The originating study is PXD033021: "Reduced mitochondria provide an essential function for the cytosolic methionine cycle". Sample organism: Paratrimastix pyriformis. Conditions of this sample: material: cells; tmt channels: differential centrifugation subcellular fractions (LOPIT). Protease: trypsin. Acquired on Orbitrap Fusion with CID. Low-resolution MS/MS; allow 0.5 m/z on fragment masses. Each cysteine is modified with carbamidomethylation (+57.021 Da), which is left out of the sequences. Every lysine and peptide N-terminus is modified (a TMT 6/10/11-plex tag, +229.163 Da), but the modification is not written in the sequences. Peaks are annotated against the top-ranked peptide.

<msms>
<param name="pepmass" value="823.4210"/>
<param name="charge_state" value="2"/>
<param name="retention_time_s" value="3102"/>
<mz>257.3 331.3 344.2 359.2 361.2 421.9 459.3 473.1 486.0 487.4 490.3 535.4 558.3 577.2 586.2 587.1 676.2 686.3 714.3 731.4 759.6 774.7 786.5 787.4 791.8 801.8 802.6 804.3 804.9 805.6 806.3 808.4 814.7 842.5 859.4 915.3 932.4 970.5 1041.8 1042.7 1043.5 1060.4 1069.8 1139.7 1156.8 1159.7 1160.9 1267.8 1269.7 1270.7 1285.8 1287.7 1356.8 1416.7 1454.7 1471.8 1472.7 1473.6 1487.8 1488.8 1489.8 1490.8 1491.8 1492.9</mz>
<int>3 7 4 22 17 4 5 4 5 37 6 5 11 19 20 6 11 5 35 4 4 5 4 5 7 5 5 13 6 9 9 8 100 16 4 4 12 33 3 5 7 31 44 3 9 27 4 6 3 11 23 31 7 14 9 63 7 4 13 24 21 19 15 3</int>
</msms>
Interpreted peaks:
* 331.3 = a1
* 344.2 = y3-17
* 359.2 = b1
* 361.2 = y3
* 459.3 = a2
* 473.1 = y4-17
* 487.4 = b2
* 490.3 = y4
* 558.3 = a3
* 577.2 = y5
* 586.2 = b3
* 587.1 = b3+i
* 676.2 = y6
* 686.3 = a4
* 714.3 = b4
* 786.5 = y7-18
* 787.4 = y7-17
* 804.3 = y7
* 814.7 = prec-18^2
* 842.5 = b5
* 915.3 = y8-17
* 932.4 = y8
* 970.5 = b6
* 1042.7 = y9-18
* 1043.5 = y9-17
* 1060.4 = y9
* 1069.8 = b7
* 1139.7 = b8-17
* 1156.8 = b8
* 1159.7 = y10
* 1160.9 = y10+i
* 1267.8 = b9-18
* 1269.7 = y11-18
* 1270.7 = y11-17
* 1285.8 = b9
* 1287.7 = y11
* 1356.8 = b10
* 1454.7 = b11-17
* 1471.8 = b11
* 1472.7 = b11+i
Ranking:
1. EQVQQQVSEADR, probability 0.99
Error: +0.3 ppm
Intensity explained: 77%
Backbone bonds with an ion: 11 of 11
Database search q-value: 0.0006
Organism: Paratrimastix pyriformis
Stretches of unproven order: none